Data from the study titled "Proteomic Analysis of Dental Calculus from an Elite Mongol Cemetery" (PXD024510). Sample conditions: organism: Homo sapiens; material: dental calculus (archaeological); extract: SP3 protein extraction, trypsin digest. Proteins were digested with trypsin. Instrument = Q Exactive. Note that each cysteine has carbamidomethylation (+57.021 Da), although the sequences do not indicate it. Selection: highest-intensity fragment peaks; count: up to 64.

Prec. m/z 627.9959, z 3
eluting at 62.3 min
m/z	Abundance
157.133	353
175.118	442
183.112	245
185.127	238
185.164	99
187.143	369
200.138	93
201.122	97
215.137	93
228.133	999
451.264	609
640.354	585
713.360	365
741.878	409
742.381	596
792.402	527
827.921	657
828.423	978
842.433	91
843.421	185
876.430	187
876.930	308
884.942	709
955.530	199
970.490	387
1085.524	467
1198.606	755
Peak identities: 175.12 is y1 +R, 451.26 is y3 +YL, 713.36 is y5 +FD, 970.49 is y7 +KE, 1085.52 is y8 +D, 1198.61 is y9 +L, 741.88 is y12^2 +GNI, 792.40 is y13^2 +T, 827.92 is y14^2 +A, 884.94 is y15^2 +N, 228.13 is b2 +IN, 876.43 is y15-NH3^2, 200.14 is a2, 742.38 is y12^2 M+1, 828.42 is y14^2 M+1, 876.93 is y15-NH3^2 M+1
Suggested sequence: INATGNILDKEFDYLR (confident, 99%)
PTMs: none; Theoretical neutral mass: 1880.9632 Da; Mass error: +1.4 ppm; Intensity explained: 77%; Backbone bonds with an ion: 10 of 15; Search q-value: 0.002; Residues whose order the peaks leave open: G5-I7, K10-E11, F12-D13, Y14-L15